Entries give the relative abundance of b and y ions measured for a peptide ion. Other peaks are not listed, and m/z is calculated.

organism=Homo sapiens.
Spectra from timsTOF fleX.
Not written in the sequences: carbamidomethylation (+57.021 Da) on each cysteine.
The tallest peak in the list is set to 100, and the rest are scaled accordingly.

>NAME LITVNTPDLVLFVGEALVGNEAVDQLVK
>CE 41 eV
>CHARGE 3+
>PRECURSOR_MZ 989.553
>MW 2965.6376
|peak_mz|Abundance|Ion|
|---|---|---|
|246.1812|26|y2|
|328.2231|24|b3|
|359.2653|24|y3|
|427.2915|25|b4|
|487.3239|16|y4|
|508.2746|17|y9^2+|
|541.3344|34|b5|
|586.3195|22|y11^2+|
|602.3508|44|y5|
|642.3821|47|b6|
|642.8615|30|y12^2+|
|678.3801|57|y13^2+|
|701.4192|39|y6|
|771.4121|37|y15^2+|
|772.4564|32|y7|
|820.9464|5|y16^2+|
|854.4618|23|b8|
|894.4805|26|y17^2+|
|901.4989|32|y8|
|951.0226|22|y18^2+|
|967.5459|19|b9|
|1000.5568|11|y19^2+|
|1015.5419|77|y9|
|1066.6143|26|b10|
|1072.5634|100|y10|
|1163.1387|33|y22^2+|
|1171.6317|63|y11|
|1179.6984|9|b11|
|1270.6840|19|y24^2+|
|1284.7158|25|y12|
|1326.7667|24|b12|
|1355.7529|31|y13|
|1370.7421|19|y26^2+|
|1425.8352|13|b13|
|1484.7955|14|y14|
|1541.8170|4|y15|
|1611.8993|16|b15|

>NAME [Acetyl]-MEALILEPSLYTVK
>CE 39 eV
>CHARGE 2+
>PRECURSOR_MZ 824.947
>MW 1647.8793
|peak_mz|Abundance|Ion|
|---|---|---|
|303.1009|88|b2|
|374.1380|85|b3|
|487.2221|53|b4|
|510.2922|34|y4|
|600.3062|62|b5|
|710.4083|100|y6|
|713.3902|37|b6|
|807.4611|82|y7|
|842.4328|38|b7|
|936.5037|96|y8|
|1049.5878|31|y9|
|1162.6718|39|y10|
|1275.7559|30|y11|

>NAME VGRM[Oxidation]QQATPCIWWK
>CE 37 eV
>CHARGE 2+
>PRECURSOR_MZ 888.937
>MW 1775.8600
|peak_mz|Abundance|Ion|
|---|---|---|
|787.3879|62|b7|
|792.3862|24|y5|
|888.4356|70|b8|
|889.4389|100|y6|
|985.4884|81|b9|
|990.4866|58|y7|
|1061.5237|100|y8|

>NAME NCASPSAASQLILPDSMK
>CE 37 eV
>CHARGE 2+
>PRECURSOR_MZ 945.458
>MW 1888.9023
|peak_mz|Abundance|Ion|
|---|---|---|
|346.1180|10|b3|
|433.1500|80|b4|
|480.2122|76|y4|
|577.2650|71|y5|
|617.2348|39|b6|
|688.2719|58|b7|
|690.3491|100|y6|
|759.3090|37|b8|
|803.4332|12|y7|
|916.5172|23|y8|
|974.3996|35|b10|
|1044.5758|11|y9|
|1087.4836|47|b11|
|1131.6078|54|y10|
|1200.5677|33|b12|
|1202.6449|62|y11|
|1313.6519|68|b13|
|1457.7668|74|y14|

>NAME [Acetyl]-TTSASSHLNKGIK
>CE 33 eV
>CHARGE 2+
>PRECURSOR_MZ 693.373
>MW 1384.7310
|peak_mz|Abundance|Ion|
|---|---|---|
|317.2183|71|y3|
|445.3133|47|y4|
|559.3562|95|y5|
|672.4403|98|y6|
|809.4992|88|y7|
|896.5312|58|y8|
|941.4323|83|b9|
|983.5632|100|y9|
|1054.6003|98|y10|
|1239.6328|15|b12|

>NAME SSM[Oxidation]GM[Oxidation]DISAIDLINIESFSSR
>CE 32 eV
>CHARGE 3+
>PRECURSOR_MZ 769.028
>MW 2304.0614
|peak_mz|Abundance|Ion|
|---|---|---|
|470.2302|100|y8^2+|
|583.2834|63|y5|
|712.3260|58|y6|
|754.2746|29|b7|
|825.4101|24|y7|
|890.4598|82|y16^2+|
|912.3438|46|b9|
|939.4531|25|y8|
|1025.4279|14|b10|
|1140.4547|35|b11|
|1253.5388|12|b12|